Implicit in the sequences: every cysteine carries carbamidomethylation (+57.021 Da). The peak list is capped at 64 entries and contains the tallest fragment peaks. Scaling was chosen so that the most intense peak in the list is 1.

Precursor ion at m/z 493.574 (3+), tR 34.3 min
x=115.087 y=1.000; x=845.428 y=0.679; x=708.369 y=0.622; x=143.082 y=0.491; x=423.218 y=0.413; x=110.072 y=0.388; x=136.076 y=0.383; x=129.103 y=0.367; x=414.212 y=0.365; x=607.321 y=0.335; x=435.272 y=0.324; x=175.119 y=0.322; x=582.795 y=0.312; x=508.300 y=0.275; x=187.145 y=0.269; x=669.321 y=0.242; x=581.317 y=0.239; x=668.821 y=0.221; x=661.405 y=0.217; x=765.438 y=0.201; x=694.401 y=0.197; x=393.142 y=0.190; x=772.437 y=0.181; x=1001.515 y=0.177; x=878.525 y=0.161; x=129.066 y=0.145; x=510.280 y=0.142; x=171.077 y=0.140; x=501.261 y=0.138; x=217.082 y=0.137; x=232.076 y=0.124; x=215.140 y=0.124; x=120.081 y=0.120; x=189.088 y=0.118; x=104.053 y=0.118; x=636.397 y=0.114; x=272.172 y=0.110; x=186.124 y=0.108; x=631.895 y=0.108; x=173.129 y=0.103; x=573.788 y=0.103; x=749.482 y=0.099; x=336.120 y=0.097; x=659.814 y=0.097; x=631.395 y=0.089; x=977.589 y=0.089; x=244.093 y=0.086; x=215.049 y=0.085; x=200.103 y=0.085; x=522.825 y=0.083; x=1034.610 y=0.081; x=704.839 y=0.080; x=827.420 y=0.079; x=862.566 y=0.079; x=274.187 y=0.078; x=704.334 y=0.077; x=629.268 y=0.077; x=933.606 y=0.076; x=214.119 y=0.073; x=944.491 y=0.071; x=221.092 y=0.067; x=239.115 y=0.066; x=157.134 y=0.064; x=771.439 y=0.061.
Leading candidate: AAGDYGVHTGDIFR
Confidence in the match: firm
Formula: C65H95N19O21
Theoretical neutral mass: 1477.6950 Da
Bonds covered: 11 of 13
Precursor neutral mass: 1477.700 Da
Annotated peaks: H immonium at 110.072; a2 at 115.087; F immonium at 120.081; int(AG) at 129.066; Y immonium at 136.076; b2 at 143.082; y1 at 175.119; b3 at 200.103; int(YG) at 221.092; int(HT) at 239.115; int(AGD) at 244.093; int(GDY) at 336.120; int(GDYG) at 393.142; y7-H2O^2+ at 414.212; y7^2+ at 423.218; y3 at 435.272; y9^2+ at 501.261; y10-H2O^2+ at 573.788; y10^2+ at 582.795; y5 at 607.321; y12-H2O^2+ at 659.814; y12^2+ at 668.821; y12^2+ isotope at 669.321; y13^2+ at 704.334; y13^2+ isotope at 704.839; y6 at 708.369; y7-H2O at 827.420; y7 at 845.428; y8 at 944.491; y9 at 1001.515
Looks chimeric with: TDSIQALLKPHVR, 3+, precursor 493.29. Ions: b2 at 217.082; y2 at 274.187; y4 at 508.300; y5 at 636.397; y6 at 749.482; y7 at 862.566; y8 at 933.606

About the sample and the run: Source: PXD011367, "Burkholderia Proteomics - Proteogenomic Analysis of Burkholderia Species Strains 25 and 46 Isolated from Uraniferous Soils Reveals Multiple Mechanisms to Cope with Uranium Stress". Sample species: Burkholderia sp. H5.7(2011). Cell pellets lysed in SDS buffer with freeze-thaw and bead beating; SDS-PAGE lanes cut into four sections, in-gel trypsin digestion; nanoLC C18 60 min gradient, Q Exactive HF data-dependent MS/MS; three technical replicates. Sample conditions: strain: SRS-46; genome: SAMN08567954; material: cells; treatment: untreated (no uranium); dose: 0 µM uranium; time: 1 day; medium: 4 M medium with 0.04% yeast extract. Cleavage enzyme: trypsin.